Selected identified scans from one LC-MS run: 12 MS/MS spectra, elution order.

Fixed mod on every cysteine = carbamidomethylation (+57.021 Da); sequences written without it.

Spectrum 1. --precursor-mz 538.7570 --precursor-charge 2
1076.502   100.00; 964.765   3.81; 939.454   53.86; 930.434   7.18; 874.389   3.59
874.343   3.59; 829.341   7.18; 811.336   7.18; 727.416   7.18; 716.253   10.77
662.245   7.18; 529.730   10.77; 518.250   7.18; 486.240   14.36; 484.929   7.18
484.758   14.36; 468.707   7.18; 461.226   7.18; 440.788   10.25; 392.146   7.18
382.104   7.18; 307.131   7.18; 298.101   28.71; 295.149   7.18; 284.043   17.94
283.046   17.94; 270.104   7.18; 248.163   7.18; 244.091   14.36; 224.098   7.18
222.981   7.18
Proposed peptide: HCETTSITK 95%
Calculated monoisotopic mass: 1075.4968 Da
Precursor mass error: +2.4 ppm
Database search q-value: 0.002
Fragment annotation:
248.163: y(2)+
939.454: y(8)+
298.101: b(2)+
716.253: b(6)+
829.341: b(7)+
461.226: y(8)-H2O++
811.336: b(7)-H2O+
270.104: a(2)+

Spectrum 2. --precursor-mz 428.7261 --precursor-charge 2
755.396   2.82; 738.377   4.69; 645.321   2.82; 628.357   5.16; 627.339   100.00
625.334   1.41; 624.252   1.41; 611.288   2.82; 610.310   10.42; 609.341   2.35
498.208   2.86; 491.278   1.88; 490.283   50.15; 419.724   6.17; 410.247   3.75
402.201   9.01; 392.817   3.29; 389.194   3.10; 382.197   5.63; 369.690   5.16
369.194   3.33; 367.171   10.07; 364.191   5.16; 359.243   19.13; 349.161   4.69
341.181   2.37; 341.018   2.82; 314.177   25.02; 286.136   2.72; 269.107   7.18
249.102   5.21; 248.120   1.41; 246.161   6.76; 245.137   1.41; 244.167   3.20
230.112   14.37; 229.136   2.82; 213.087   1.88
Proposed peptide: TQHMIAR 99%
Calculated monoisotopic mass: 855.4385 Da
Precursor mass error: -1.0 ppm
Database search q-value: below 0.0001
Fragment annotation:
359.243: y(3)+
490.283: y(4)+
627.339: y(5)+
314.177: y(5)++
755.396: y(6)+
230.112: b(2)+
367.171: b(3)+
498.208: b(4)+
611.288: b(5)+
610.310: y(5)-NH3+
738.377: y(6)-NH3+
369.690: y(6)-NH3++
213.087: b(2)-NH3+
349.161: b(3)-H2O+
419.724: parent-H2O++
269.107: int HM

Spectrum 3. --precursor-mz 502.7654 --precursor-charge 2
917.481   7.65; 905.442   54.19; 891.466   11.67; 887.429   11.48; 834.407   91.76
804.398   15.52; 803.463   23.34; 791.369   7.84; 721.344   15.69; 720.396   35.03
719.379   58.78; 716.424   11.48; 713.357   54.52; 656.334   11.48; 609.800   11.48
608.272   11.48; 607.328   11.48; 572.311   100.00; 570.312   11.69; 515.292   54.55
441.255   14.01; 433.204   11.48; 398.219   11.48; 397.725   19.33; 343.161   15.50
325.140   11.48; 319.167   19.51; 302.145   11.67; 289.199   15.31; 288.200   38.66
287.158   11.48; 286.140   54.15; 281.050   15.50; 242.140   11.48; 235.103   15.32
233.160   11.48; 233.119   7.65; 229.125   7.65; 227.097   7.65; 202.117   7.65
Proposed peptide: VADFGPVSGR 90%
Calculated monoisotopic mass: 1003.5087 Da
Precursor mass error: +7.5 ppm
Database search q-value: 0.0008
Fragment annotation:
319.167: y(3)+
515.292: y(5)+
572.311: y(6)+
719.379: y(7)+
834.407: y(8)+
905.442: y(9)+
286.140: b(3)+
433.204: b(4)+
302.145: y(3)-NH3+
887.429: y(9)-H2O+

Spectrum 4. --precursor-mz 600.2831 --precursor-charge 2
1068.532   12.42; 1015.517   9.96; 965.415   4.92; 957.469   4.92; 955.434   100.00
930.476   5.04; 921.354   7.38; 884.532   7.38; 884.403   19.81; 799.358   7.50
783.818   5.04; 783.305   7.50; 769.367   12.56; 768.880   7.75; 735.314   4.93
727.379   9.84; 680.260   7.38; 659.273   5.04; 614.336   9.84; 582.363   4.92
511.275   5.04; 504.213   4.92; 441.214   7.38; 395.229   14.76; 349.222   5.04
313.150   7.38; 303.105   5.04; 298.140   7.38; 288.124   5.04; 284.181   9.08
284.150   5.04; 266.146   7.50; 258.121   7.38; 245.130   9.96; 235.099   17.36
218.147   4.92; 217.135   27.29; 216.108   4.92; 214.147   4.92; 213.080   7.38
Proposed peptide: MLADSTGEFTK 99%
Calculated monoisotopic mass: 1198.5540 Da
Precursor mass error: -2.0 ppm
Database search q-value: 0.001
Fragment annotation:
395.229: y(3)+
769.367: y(7)+
884.403: y(8)+
955.434: y(9)+
1068.532: y(10)+
245.130: b(2)+
217.135: a(2)+

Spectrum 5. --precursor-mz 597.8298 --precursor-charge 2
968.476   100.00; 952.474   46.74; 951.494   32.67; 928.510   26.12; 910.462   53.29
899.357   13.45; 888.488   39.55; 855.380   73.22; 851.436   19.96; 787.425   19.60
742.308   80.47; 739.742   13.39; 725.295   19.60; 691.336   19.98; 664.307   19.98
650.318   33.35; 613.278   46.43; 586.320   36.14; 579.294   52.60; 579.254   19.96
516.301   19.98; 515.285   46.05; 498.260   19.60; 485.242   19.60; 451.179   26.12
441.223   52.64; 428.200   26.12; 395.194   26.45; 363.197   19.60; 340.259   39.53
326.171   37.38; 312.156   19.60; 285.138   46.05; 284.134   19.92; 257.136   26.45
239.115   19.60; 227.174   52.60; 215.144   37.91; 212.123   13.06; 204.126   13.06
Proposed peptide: LLIIEGDHER 99%
Calculated monoisotopic mass: 1193.6404 Da
Precursor mass error: +3.9 ppm
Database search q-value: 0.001
Fragment annotation:
441.223: y(3)+
742.308: y(6)+
428.200: y(7)++
968.476: y(8)+
227.174: b(2)+
340.259: b(3)+

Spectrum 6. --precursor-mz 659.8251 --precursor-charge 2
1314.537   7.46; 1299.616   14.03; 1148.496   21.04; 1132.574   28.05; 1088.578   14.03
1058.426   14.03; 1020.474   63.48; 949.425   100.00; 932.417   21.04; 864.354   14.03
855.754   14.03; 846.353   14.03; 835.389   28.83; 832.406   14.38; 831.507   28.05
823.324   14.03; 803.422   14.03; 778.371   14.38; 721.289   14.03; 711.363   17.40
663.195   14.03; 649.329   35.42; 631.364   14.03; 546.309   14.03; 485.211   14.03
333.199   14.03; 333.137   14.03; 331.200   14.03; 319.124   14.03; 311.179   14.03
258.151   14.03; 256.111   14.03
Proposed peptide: GLQANGEEMTLR 90%
Calculated monoisotopic mass: 1317.6347 Da
Precursor mass error: +0.7 ppm
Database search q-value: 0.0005
Fragment annotation:
649.329: y(5)+
778.371: y(6)+
835.389: y(7)+
949.425: y(8)+
1020.474: y(9)+
932.417: y(8)-NH3+

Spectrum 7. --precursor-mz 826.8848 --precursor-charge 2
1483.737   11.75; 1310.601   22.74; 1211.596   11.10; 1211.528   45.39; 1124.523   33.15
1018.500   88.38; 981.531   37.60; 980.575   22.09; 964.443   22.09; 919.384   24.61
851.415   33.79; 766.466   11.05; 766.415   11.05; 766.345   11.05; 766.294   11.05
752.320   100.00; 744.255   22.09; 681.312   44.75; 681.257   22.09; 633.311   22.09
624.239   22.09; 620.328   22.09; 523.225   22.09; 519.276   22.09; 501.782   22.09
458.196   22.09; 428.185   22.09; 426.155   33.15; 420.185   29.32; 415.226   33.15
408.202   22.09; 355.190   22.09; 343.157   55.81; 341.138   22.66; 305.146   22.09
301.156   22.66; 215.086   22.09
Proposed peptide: LGGDVSCLVAGTDCTK 90%
Calculated monoisotopic mass: 1651.7546 Da
Precursor mass error: +0.3 ppm
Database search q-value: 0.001
Fragment annotation:
523.225: y(4)+
752.320: y(7)+
1124.523: y(10)+
1211.528: y(11)+
1310.601: y(12)+
343.157: b(4)+

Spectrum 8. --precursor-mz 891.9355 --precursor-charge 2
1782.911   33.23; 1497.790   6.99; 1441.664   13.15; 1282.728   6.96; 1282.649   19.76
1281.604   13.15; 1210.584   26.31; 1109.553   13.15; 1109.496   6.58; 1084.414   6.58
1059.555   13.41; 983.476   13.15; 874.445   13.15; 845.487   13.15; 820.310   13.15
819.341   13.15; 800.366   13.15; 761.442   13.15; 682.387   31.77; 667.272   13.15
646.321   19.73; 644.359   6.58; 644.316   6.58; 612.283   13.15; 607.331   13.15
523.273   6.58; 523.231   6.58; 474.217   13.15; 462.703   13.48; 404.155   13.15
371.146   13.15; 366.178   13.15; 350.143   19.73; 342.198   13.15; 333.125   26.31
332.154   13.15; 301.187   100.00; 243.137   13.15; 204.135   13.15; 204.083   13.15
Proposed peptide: LEVCATYTYGQPVPGK 90%
Calculated monoisotopic mass: 1781.8658 Da
Precursor mass error: -5.3 ppm
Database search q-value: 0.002
Fragment annotation:
204.135: y(2)+
301.187: y(3)+
682.387: y(7)+
1109.553: y(10)+
1441.664: y(13)+
243.137: b(2)+
342.198: b(3)+

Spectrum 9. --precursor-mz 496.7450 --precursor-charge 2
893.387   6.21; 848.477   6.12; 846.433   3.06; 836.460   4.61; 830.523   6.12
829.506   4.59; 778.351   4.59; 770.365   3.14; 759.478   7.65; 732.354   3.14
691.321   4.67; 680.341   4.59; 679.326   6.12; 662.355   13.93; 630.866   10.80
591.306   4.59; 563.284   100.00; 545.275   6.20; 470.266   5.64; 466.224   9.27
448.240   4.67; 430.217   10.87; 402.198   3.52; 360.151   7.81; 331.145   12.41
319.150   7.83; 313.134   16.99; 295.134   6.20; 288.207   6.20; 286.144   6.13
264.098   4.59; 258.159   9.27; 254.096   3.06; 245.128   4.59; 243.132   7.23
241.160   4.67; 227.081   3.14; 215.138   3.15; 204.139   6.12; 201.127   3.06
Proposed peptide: GSWVPFDGK 90%
Calculated monoisotopic mass: 991.4763 Da
Precursor mass error: -0.9 ppm
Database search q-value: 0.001
Fragment annotation:
204.139: y(2)+
466.224: y(4)+
563.284: y(5)+
662.355: y(6)+
331.145: b(3)+
430.217: b(4)+
545.275: y(5)-H2O+
313.134: b(3)-H2O+
245.128: int PF

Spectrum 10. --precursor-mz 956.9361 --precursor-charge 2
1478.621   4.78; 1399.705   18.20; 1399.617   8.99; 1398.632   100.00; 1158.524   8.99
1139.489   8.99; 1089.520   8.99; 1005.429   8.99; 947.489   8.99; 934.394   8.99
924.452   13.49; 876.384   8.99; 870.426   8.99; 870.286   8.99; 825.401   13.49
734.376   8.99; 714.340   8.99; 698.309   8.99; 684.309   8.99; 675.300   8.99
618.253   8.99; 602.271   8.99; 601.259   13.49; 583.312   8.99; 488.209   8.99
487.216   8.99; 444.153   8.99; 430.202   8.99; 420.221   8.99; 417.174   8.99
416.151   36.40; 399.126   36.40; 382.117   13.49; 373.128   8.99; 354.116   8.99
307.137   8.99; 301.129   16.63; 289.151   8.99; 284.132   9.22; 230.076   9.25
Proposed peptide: WNDVPCTELNTYICK 90%
Calculated monoisotopic mass: 1911.8495 Da
Precursor mass error: +4.2 ppm
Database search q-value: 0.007
Fragment annotation:
420.221: y(3)+
1398.632: y(11)+
301.129: b(2)+
416.151: b(3)+
399.126: b(3)-NH3+

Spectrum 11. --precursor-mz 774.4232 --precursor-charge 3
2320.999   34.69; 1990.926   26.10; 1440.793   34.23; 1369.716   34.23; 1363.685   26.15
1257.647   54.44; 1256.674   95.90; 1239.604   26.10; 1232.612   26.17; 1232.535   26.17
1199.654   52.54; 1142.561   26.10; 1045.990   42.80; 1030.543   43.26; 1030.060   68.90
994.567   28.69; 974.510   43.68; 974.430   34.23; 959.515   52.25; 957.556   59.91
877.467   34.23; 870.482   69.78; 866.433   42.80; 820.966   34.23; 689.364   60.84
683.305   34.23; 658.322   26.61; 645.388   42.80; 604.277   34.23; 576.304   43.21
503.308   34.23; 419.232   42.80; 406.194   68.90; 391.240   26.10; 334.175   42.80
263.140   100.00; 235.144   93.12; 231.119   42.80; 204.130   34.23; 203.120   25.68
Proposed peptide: YVAAYLLSALGGNASPQAADIKK 90%
Calculated monoisotopic mass: 2320.2427 Da
Precursor mass error: +2.2 ppm
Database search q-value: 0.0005
Fragment annotation:
645.388: y(6)+
1199.654: y(12)+
1256.674: y(13)+
1369.716: y(14)+
1440.793: y(15)+
820.966: y(17)++
1030.060: y(21)++
263.140: b(2)+
334.175: b(3)+
235.144: a(2)+
419.232: int AAYL

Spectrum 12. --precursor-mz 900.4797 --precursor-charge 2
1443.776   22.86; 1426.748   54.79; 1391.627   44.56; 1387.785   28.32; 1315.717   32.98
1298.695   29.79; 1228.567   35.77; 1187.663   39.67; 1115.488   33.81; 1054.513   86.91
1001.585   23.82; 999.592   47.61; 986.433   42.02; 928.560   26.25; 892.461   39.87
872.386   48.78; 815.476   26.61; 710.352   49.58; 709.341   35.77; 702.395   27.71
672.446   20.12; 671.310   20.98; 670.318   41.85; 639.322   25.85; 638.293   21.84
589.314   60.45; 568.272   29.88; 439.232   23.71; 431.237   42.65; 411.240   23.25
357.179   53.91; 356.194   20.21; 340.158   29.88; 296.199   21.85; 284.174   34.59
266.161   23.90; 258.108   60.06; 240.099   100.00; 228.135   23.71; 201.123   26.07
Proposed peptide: (ac)-AQVQQGM(ox)ALLISAFHK 99%
Calculated monoisotopic mass: 1798.9400 Da
Precursor mass error: +2.7 ppm
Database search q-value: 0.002
Fragment annotation:
284.174: y(2)+
431.237: y(3)+
589.314: y(5)+
702.395: y(6)+
815.476: y(7)+
928.560: y(8)+
999.592: y(9)+
872.386: b(8)+
1298.695: b(12)+
266.161: y(2)-H2O+
356.194: int QVQ

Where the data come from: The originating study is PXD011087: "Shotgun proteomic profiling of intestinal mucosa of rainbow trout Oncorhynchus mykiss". Sample: Oncorhynchus mykiss. The sample: material: posterior intestinal mucosa; treatment: Yersinia ruckeri biotype 1 (CSF007-82) bath exposure; time: 3 days post exposure; extract: FASP tryptic digest. The protease here was trypsin. What were the spectra measured on? TripleTOF 5600.